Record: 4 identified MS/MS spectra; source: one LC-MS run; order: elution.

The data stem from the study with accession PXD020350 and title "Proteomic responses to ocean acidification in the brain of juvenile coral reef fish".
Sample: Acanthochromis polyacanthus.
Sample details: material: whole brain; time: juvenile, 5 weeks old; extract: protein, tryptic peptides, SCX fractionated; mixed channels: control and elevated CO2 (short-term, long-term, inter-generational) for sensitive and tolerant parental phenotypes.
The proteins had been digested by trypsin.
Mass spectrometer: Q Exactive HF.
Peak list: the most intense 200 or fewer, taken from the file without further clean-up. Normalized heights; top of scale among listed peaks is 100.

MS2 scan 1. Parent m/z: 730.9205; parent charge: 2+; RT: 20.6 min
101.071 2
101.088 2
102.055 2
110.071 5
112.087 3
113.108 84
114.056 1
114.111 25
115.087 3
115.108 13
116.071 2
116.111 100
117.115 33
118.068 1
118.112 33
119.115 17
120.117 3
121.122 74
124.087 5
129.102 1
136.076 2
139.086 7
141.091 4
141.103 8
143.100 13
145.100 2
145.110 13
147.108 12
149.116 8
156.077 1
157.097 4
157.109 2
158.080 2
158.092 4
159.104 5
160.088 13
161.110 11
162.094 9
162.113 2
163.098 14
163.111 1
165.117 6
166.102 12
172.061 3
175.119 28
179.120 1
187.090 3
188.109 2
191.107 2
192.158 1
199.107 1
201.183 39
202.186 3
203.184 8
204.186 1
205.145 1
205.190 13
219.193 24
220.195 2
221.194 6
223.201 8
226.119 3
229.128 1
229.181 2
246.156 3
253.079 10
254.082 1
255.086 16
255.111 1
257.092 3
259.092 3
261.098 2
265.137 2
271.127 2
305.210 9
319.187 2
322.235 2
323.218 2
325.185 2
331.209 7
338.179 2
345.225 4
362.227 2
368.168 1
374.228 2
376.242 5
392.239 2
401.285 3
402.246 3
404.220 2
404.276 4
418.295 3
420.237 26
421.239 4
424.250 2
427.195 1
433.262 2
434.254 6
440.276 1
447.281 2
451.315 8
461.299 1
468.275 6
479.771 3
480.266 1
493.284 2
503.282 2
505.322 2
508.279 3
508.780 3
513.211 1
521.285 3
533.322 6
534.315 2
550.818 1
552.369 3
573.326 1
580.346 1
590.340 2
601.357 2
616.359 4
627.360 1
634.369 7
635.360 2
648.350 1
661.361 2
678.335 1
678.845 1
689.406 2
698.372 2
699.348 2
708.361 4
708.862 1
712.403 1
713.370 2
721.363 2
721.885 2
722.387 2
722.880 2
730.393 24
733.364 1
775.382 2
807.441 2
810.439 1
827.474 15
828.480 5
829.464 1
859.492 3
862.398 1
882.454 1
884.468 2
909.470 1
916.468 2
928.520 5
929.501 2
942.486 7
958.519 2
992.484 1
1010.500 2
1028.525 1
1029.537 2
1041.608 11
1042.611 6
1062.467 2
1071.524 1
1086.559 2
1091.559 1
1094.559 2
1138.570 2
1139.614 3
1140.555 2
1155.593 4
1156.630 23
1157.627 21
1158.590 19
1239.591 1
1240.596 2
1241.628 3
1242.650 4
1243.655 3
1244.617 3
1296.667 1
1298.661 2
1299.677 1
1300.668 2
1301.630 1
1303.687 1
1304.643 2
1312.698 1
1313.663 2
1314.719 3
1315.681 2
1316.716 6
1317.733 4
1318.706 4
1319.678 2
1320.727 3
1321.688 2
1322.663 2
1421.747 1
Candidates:
1. (+304.21)-DLTPQVVSAAR | 0.99
PTMs: an iTRAQ 8-plex tag on the N-terminus | Elemental formula: C56[13C]7H109N18[15N]O20 | Precursor mass error: -2.5 ppm | Share of listed intensity explained: 45%
Ions assigned: 116.111: reporter ion | 113.108: reporter ion | 121.122: reporter ion | 117.115: reporter ion | 118.112: reporter ion | 175.119: y1 | 420.237: b1 | 114.111: reporter ion | 119.115: reporter ion | 827.474: y8 | 115.108: reporter ion | 1041.608: y10 | 305.210: tag ion | 634.369: b3 | 1042.611: y10+i | 533.322: b2 | 828.480: y8+i | 928.520: y9 | 158.092: y1-NH3 | 616.359: b3-H2O | 421.239: b1+i | 112.087: immonium R-NH3 | 246.156: y2 | 859.492: b5 | 120.117: reporter ion | 392.239: a1 | 404.220: y4 | 157.109: y1-H2O | 101.071: immonium Q | 505.322: a2 | 229.128: y2-NH3 | 712.403: y7-H2O | 810.439: y8-NH3

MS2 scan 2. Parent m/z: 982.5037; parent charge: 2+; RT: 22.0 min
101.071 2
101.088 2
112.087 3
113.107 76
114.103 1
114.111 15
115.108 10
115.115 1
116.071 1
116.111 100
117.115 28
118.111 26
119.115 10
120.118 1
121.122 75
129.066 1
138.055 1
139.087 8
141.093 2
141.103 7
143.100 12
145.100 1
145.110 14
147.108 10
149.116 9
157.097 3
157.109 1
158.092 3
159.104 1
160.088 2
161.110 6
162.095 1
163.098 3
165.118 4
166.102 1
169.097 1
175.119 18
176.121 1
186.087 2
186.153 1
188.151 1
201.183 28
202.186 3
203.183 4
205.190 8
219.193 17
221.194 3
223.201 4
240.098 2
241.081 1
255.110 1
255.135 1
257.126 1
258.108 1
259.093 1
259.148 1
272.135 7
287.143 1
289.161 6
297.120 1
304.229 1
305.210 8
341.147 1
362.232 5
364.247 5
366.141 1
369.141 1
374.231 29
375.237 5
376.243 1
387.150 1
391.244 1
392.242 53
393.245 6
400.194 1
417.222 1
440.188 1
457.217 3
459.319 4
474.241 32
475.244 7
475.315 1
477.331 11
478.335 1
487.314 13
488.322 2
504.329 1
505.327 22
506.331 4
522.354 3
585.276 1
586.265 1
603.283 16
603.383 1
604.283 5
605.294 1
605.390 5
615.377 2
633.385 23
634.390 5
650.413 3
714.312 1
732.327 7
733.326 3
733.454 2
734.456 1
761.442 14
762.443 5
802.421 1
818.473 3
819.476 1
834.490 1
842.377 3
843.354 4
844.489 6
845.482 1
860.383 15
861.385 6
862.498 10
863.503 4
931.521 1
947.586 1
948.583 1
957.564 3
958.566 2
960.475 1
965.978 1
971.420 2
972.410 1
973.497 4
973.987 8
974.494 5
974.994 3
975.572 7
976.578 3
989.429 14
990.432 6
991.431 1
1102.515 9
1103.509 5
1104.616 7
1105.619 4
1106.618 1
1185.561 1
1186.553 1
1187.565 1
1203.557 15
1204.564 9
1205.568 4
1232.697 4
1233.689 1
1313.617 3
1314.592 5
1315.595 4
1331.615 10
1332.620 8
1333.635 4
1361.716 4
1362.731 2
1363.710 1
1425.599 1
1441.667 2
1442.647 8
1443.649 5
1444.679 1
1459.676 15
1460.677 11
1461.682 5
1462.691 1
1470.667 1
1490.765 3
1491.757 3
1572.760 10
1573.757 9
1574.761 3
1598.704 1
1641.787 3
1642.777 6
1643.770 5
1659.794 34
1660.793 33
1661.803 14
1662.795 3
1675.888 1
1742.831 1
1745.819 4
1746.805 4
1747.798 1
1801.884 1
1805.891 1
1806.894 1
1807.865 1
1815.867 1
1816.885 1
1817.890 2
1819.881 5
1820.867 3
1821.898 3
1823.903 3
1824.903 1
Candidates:
1. (+304.21)-SIQQTIEQEEGQNR | 0.99
PTMs: an iTRAQ 8-plex tag on the N-terminus | Elemental formula: C73[13C]7H134N25[15N]O31 | Precursor mass error: +0.8 ppm | Share of listed intensity explained: 71%
Ions assigned: 116.111: reporter ion | 113.107: reporter ion | 121.122: reporter ion | 392.242: b1 | 474.241: y4 | 117.115: reporter ion | 118.111: reporter ion | 633.385: b3 | 505.327: b2 | 175.119: y1 | 603.283: y5 | 860.383: y7 | 114.111: reporter ion | 1459.676: y12 | 1203.557: y10 | 761.442: b4 | 989.429: y8 | 487.314: b2-H2O | 477.331: a2 | 1460.677: y12+i | 115.108: reporter ion | 1331.615: y11 | 119.115: reporter ion | 1572.760: y13 | 862.498: b5 | 1102.515: y9 | 1573.757: y13+i | 1204.564: y10+i | 1332.620: y11+i | 1442.647: y12-NH3 | 305.210: tag ion | 973.987: parent-NH3^2 | 732.327: y6 | 975.572: b6 | 475.244: y4+i | 272.135: y2-NH3 | 1104.616: b7 | 990.432: y8+i | 393.245: b1+i | 861.385: y7+i | 844.489: b5-H2O | 289.161: y2 | 1103.509: y9+i | 762.443: b4+i | 1443.649: y12-NH3+i | 1314.592: y11-NH3 | 605.390: a3 | 634.390: b3+i | 364.247: a1 | 974.494: parent-NH3^2+i | 1461.682: y12+2i | 604.283: y5+i | 843.354: y7-NH3 | 863.503: b5+i | 506.331: b2+i | 1105.619: b7+i | 1205.568: y10+2i | 973.497: parent-H2O^2 | 1315.595: y11-NH3+i | 1361.716: b9 | 457.217: y4-NH3 | 1574.761: y13+2i | 112.087: immonium R-NH3 | 976.578: b6+i | 1491.757: b10+i | 733.326: y6+i | 1490.765: b10 | 957.564: b6-H2O | 842.377: y7-H2O | 974.994: parent-NH3^2+2i | 1313.617: y11-H2O | 158.092: y1-NH3 | 240.098: internal EQ-H2O | 488.322: b2-H2O+i | 733.454: a4 | 186.087: internal GQ | 1441.667: y12-H2O | 101.071: immonium Q | 971.420: y8-H2O | 615.377: b3-H2O | 958.566: b6-H2O+i | 258.108: internal EQ | 478.335: a2+i | 972.410: y8-NH3 | 417.222: y3 | 387.150: internal EQE | 120.118: reporter ion | 176.121: y1+i | 369.141: internal EQE-H2O | 991.431: y8+2i | 1106.618: b7+2i | 400.194: y3-NH3 | 585.276: y5-H2O | 241.081: internal EE-H2O | 714.312: y6-H2O | 947.586: a6 | 114.103: reporter ion | 1462.691: y12+3i | 115.115: reporter ion | 157.109: y1-H2O | 259.093: internal EE | 734.456: a4+i | 948.583: a6+i | 257.126: internal QQ

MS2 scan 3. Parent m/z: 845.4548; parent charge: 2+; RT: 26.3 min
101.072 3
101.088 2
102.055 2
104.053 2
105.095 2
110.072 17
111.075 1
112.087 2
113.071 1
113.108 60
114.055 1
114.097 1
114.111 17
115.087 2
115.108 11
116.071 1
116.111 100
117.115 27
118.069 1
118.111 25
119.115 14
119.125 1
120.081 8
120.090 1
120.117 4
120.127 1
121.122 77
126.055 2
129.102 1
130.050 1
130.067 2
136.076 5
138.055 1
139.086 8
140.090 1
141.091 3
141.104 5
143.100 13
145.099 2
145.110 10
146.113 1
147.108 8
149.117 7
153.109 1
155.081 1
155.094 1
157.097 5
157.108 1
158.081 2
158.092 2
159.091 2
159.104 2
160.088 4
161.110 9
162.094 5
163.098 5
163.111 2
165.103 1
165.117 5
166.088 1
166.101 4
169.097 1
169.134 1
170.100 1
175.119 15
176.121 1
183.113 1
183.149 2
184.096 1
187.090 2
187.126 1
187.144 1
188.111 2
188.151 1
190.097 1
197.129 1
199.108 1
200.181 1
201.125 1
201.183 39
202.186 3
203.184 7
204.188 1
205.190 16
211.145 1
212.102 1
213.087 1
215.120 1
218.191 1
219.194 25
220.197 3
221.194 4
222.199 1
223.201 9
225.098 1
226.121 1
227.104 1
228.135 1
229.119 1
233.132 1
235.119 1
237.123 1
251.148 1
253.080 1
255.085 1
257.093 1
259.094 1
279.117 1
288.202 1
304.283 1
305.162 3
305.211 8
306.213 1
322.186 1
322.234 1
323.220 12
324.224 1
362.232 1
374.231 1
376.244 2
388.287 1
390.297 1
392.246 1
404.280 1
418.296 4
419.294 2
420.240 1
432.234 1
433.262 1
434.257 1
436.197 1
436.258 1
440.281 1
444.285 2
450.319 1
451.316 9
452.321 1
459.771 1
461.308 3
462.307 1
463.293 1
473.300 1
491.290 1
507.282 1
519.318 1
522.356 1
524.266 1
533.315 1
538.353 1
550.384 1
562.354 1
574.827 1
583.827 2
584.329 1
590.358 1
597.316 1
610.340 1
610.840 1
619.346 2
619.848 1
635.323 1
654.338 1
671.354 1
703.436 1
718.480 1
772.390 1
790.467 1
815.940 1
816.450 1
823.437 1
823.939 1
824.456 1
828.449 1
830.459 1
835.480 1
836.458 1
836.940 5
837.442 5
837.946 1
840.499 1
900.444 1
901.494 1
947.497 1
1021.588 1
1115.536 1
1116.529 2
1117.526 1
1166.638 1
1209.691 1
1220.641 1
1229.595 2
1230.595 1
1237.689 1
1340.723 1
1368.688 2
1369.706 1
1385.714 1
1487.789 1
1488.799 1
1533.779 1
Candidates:
1. (+304.21)-RISEQFTAMFR | 0.90
PTMs: an iTRAQ 8-plex tag on the N-terminus | Elemental formula: C68[13C]7H120N21[15N]O20S | Precursor mass error: -1.5 ppm | Share of listed intensity explained: 53%
Ions assigned: 116.111: reporter ion | 121.122: reporter ion | 113.108: reporter ion | 117.115: reporter ion | 118.111: reporter ion | 114.111: reporter ion | 175.119: y1 | 119.115: reporter ion | 115.108: reporter ion | 305.211: tag ion | 836.940: parent-NH3^2 | 837.442: parent-NH3^2+i | 120.117: reporter ion | 101.072: immonium Q | 461.308: b1 | 305.162: y2-NH3 | 619.346: b8^2 | 112.087: immonium R-NH3 | 158.092: y1-NH3 | 1229.595: y10 | 1116.529: y9 | 102.055: immonium E | 104.053: immonium M | 583.827: b7^2 | 610.340: b8-H2O^2 | 900.444: y7 | 837.946: parent-NH3^2+2i | 619.848: b8^2+i | 790.467: b4 | 1230.595: y10+i | 836.458: parent-H2O^2 | 1166.638: b7 | 772.390: y6 | 1237.689: b8 | 584.329: b7^2+i | 1117.526: y9+i | 1209.691: a8 | 524.266: y4 | 436.197: y3-NH3 | 322.186: y2 | 1220.641: b8-NH3 | 610.840: b8-H2O^2+i | 306.213: tag ion+i | 901.494: b5-NH3 | 176.121: y1+i | 459.771: b5^2 | 157.108: y1-H2O | 574.827: b7-H2O^2 | 462.307: b1+i

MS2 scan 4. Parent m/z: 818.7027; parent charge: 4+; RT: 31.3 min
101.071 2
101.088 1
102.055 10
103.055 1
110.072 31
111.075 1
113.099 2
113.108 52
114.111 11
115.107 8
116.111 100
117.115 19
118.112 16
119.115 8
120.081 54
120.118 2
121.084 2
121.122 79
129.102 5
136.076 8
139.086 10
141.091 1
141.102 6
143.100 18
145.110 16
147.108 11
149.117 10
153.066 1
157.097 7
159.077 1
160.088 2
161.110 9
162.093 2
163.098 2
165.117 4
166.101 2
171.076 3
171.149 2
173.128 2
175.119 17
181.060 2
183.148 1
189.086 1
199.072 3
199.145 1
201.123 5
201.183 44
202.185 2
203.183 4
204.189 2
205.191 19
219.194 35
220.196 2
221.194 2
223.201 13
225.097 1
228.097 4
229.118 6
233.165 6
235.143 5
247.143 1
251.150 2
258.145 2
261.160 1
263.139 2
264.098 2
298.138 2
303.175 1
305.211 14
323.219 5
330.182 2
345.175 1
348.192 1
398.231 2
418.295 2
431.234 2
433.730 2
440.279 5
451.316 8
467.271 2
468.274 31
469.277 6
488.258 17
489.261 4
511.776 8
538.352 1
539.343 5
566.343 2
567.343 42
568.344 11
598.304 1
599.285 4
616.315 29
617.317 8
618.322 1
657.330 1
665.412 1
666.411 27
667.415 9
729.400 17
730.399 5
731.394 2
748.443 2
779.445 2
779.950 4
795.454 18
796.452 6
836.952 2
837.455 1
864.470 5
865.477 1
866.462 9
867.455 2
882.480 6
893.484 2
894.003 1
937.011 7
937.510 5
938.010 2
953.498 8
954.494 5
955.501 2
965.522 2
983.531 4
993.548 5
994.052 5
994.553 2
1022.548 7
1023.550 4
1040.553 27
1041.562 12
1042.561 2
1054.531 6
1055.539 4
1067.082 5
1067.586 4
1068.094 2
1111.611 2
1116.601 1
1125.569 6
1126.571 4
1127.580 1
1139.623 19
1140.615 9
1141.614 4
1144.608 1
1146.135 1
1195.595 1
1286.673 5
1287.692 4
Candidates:
1. (+304.21)-YVVESTGVFLSIDK(+304.21)ATSHIQGGAQR | 0.99
PTMs: an iTRAQ 8-plex tag on the N-terminus and an iTRAQ 8-plex tag on K14 | Elemental formula: C131[13C]14H235N39[15N]2O44 | Precursor mass error: -0.2 ppm | Share of listed intensity explained: 71%
Ions assigned: 116.111: reporter ion | 121.122: reporter ion | 113.108: reporter ion | 567.343: b2 | 468.274: b1 | 110.072: immonium H | 616.315: y6 | 1040.553: b7 | 666.411: b3 | 117.115: reporter ion | 1139.623: b8 | 795.454: b4 | 488.258: y5 | 175.119: y1 | 729.400: y7 | 118.112: reporter ion | 305.211: tag ion | 1041.562: b7+i | 114.111: reporter ion | 568.344: b2+i | 102.055: immonium E | 866.462: y8 | 667.415: b3+i | 136.076: immonium Y | 115.107: reporter ion | 617.317: y6+i | 953.498: y9 | 119.115: reporter ion | 1022.548: b7-H2O | 937.011: y15^2 | 157.097: internal GV | 1054.531: y10 | 229.118: internal VE | 882.480: b5 | 1125.569: y11 | 796.452: b4+i | 469.277: b1+i | 233.165: internal FL-CO | 1286.673: b9 | 440.279: a1 | 954.494: y9+i | 1067.082: y17^2 | 937.510: y15^2+i | 864.470: b5-H2O | 539.343: a2 | 993.548: y16^2 | 201.123: internal LS | 129.102: internal GV-CO | 730.399: y7+i | 994.052: y16^2+i | 1055.539: y10+i | 1067.586: y17^2+i | 599.285: y6-NH3 | 489.261: y5+i | 983.531: b6 | 1126.571: y11+i | 1023.550: b7-H2O+i | 779.950: y12^2+i | 171.076: internal ST-H2O | 101.071: immonium Q | 893.484: y14^2 | 431.234: y4 | 330.182: internal FLS-H2O | 251.150: internal HI | 938.010: y15^2+2i | 994.553: y16^2+2i | 1042.561: b7+2i | 965.522: b6-H2O | 1068.094: y17^2+2i | 779.445: y12^2 | 258.145: internal TGV | 173.128: internal LS-CO | 433.730: y8^2 | 120.118: reporter ion | 171.149: internal VV-CO | 955.501: y9+2i | 836.952: y13^2 | 748.443: internal SIDK(+304.21) | 865.477: b5-H2O+i | 261.160: internal FL | 345.175: internal STGV | 303.175: y2 | 618.322: y6+2i | 247.143: internal VF | 1116.601: y18^2 | 837.455: y13^2+i | 1127.580: y11+2i | 225.097: internal SH | 348.192: internal FLS | 189.086: internal ST | 199.145: internal VV | 159.077: internal TG | 111.075: immonium H+i